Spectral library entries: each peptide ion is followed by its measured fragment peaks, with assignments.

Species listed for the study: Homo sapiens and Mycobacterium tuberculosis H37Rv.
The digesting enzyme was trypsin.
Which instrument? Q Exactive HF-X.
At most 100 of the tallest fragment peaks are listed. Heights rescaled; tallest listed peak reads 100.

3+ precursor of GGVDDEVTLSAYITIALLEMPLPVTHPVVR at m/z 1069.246
mz:1886.0880, intensity:6, label:y17
mz:1786.0291, intensity:3
mz:1671.9600, intensity:16, label:y15
mz:1600.9270, intensity:13, label:y14
mz:1497.7990, intensity:3
mz:1487.8409, intensity:23, label:y13
mz:1374.7570, intensity:28, label:y12
mz:1361.6260, intensity:3
mz:1356.7520, intensity:3, label:y12-H2O
mz:1317.7540, intensity:6, label:y24^2+i
mz:1317.2581, intensity:3, label:y24^2
mz:1267.7330, intensity:7, label:y23^2
mz:1245.7150, intensity:29, label:y11
mz:1161.1550, intensity:8
mz:1160.6670, intensity:4, label:y21^2
mz:1117.6520, intensity:4
mz:1114.6730, intensity:100, label:y10
mz:1082.1270, intensity:4
mz:1075.5990, intensity:3
mz:1017.6190, intensity:6, label:y9
mz:934.5280, intensity:3
mz:928.5470, intensity:4
mz:916.5110, intensity:5
mz:904.5360, intensity:32, label:y8
mz:886.4150, intensity:4, label:b9
mz:868.4040, intensity:4, label:b9-H2O
mz:845.4770, intensity:3
mz:833.4760, intensity:5
mz:815.4670, intensity:6
mz:773.3300, intensity:3, label:b8
mz:769.3340, intensity:3
mz:758.8780, intensity:8
mz:732.3870, intensity:7
mz:720.3910, intensity:6
mz:708.4160, intensity:6, label:y6
mz:702.3830, intensity:5
mz:674.2650, intensity:3
mz:672.2820, intensity:6, label:b7
mz:654.2700, intensity:5, label:b7-H2O
mz:649.3590, intensity:3
mz:644.2870, intensity:4, label:a7
mz:633.3580, intensity:3
mz:631.3460, intensity:8
mz:627.2620, intensity:4
mz:626.2770, intensity:3
mz:623.3660, intensity:3, label:y11^2
mz:607.3700, intensity:7, label:y5
mz:573.2160, intensity:12, label:b6
mz:562.3250, intensity:3
mz:555.2050, intensity:10, label:b6-H2O
mz:545.2200, intensity:5, label:a6
mz:544.3130, intensity:4
mz:536.2720, intensity:5
mz:527.2100, intensity:5
mz:518.2610, intensity:9
mz:474.1460, intensity:4
mz:470.3090, intensity:20, label:y4
mz:459.1730, intensity:7, label:int VDDE
mz:456.1350, intensity:3
mz:452.7710, intensity:13, label:y8^2
mz:449.2410, intensity:3, label:int AYIT
mz:444.1720, intensity:6, label:b5
mz:435.2250, intensity:3, label:int LSAY
mz:426.1620, intensity:8, label:b5-H2O
mz:413.1680, intensity:3
mz:399.2590, intensity:3, label:int ITIA
mz:398.1660, intensity:5
mz:366.1390, intensity:5
mz:365.2180, intensity:3
mz:360.1040, intensity:12, label:int DDE
mz:347.1710, intensity:4
mz:345.1020, intensity:3
mz:344.1450, intensity:4, label:int DEV
mz:329.1450, intensity:11, label:b4
mz:322.1390, intensity:5, label:int SAY
mz:303.4270, intensity:5
mz:292.1020, intensity:3
mz:274.0920, intensity:8
mz:272.1240, intensity:3, label:int GVD
mz:245.0760, intensity:6, label:int DE
mz:243.1340, intensity:4, label:int LE
mz:231.0610, intensity:4, label:int DD
mz:215.1390, intensity:4, label:int TL
mz:215.1030, intensity:3, label:int VD
mz:214.1190, intensity:7, label:b3
mz:211.1440, intensity:4, label:int PL
mz:204.0870, intensity:12
mz:200.1030, intensity:4
mz:186.0770, intensity:3
mz:183.1490, intensity:4, label:int PL-CO
mz:175.1190, intensity:6, label:y1
mz:169.0970, intensity:3
mz:168.0650, intensity:7
mz:144.0660, intensity:3
mz:138.0550, intensity:11
mz:136.0760, intensity:8, label:immonium Y
mz:129.1020, intensity:12
mz:126.0550, intensity:4
mz:120.0810, intensity:7
mz:110.0710, intensity:3, label:immonium H
Est. probability: 99%